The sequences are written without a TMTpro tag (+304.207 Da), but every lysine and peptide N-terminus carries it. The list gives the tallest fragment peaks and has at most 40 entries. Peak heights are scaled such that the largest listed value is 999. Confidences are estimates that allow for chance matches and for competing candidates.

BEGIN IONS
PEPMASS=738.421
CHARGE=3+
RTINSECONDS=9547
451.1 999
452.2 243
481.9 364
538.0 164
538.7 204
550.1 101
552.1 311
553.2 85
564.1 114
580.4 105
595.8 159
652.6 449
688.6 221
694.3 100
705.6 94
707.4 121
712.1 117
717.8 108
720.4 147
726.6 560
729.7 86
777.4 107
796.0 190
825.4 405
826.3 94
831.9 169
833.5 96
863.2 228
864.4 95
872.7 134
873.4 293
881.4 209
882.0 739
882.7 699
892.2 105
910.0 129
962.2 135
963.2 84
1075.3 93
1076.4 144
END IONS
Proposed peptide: TTLSGVVIDIDDQTK (90%)
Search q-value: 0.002
Assigned peaks:
451.1,y1+
552.1,y2+
863.2,b6+
962.2,b7+
481.9,b7++
1075.3,b8+
538.0,b8++
595.8,b9++
652.6,b10++
882.0,b14++
892.2,y5-H2O+
452.2,y1+ M+1
553.2,y2+ M+1
864.4,b6+ M+1
963.2,b7+ M+1

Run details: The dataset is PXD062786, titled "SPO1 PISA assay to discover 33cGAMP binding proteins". The material is from Bacillus phage SPO1. The study asks which proteins in Bacillus phage SPO1-infected cell lysate bind the bacterial immune signal 3′3′-cGAMP, as part of discovering the anti-CBASS protein Acb4. Lysates were incubated with buffer, 3′3′-cGAMP or 3′3′-cGG, heated across a temperature gradient, and the soluble proteins were compared by TMT-multiplexed proteome integral solubility alteration (PISA) proteomics. The sample: material: phage-infected cell lysate; extract: soluble protein after heat treatment (PISA); multiplexed conditions: buffer control, 3′3′-cGAMP 200 µM, 3′3′-cGG 200 µM; heat gradient 48–58 °C. The enzyme used for digestion was trypsin. Acquisition: CID on Orbitrap Eclipse. Expect fragment mass errors of up to 0.5 m/z.